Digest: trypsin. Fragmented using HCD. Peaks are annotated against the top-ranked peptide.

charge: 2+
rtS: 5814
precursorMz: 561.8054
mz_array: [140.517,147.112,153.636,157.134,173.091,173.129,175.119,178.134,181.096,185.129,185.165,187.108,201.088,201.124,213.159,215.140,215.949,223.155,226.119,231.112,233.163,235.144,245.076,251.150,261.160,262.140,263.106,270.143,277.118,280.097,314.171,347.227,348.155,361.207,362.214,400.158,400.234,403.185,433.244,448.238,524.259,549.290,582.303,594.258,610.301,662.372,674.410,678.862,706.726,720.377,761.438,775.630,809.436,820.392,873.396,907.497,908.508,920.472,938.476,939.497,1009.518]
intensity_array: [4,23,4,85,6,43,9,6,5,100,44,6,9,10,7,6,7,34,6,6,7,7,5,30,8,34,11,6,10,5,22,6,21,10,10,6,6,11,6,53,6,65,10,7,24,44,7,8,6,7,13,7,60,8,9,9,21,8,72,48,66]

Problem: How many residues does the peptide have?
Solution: Residue count: 10.

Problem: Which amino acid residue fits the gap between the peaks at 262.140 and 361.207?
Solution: The spacing comes out at 99.067. That corresponds to valine (V), residue mass 99.068.

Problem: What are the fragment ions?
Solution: 185.129 b_2, 157.134 a_2, 938.476 y_8, 1009.518 y_9, 549.290 y_5, 809.436 y_7, 448.238 y_4, 662.372 y_6, 262.140 y_2, 147.112 y_1, 314.171 b_3, 348.155 AEF internal, 361.207 y_3, 277.118 EF internal, 201.088 AE internal, 920.472 y_8-H2O, 261.160 FL internal, 233.163 FL-CO internal, 187.108 SV internal, 173.091 AE-CO internal, 215.140 LT internal

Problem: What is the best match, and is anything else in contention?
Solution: {"IAEFLTSVDK": "99%"}

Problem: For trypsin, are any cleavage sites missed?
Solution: No missed cleavages.

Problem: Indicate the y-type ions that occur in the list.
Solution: y1, y2, y3, y4, y5, y6, y7, y8 and y9.

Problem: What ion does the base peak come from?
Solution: The annotation at m/z 185.129 is b_2, which stands for the first 2 residues (IA), charge 1+.

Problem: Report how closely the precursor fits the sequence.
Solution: Error in ppm: -0.5 (calculated m/z 561.8057).